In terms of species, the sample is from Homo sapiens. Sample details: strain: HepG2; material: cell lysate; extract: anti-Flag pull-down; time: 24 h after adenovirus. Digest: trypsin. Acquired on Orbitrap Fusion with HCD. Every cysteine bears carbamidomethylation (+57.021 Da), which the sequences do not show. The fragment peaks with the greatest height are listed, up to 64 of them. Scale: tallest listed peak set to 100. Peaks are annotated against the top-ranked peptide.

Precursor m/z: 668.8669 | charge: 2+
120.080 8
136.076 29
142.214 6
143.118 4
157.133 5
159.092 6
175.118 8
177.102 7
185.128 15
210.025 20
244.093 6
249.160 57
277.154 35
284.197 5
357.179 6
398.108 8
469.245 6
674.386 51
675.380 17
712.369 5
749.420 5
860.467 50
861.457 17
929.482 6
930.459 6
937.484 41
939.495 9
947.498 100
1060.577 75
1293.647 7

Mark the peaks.
  947.498 y8
  1060.577 y9
  249.160 a2
  674.386 y6
  860.467 y7
  277.154 b2
  136.076 imm(Y)
  175.118 y1
  929.482 y8-H2O
  930.459 y8-NH3
  159.092 imm(W)

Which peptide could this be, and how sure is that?
LYLSWGTVLER, probability 99%

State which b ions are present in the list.
b2.

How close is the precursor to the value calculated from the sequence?
Against the calculated m/z of 668.8666, the error is +0.4 ppm.

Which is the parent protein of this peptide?
Gem-associated protein 5 (GEMIN5, Q8TEQ6), residues 1025 to 1035.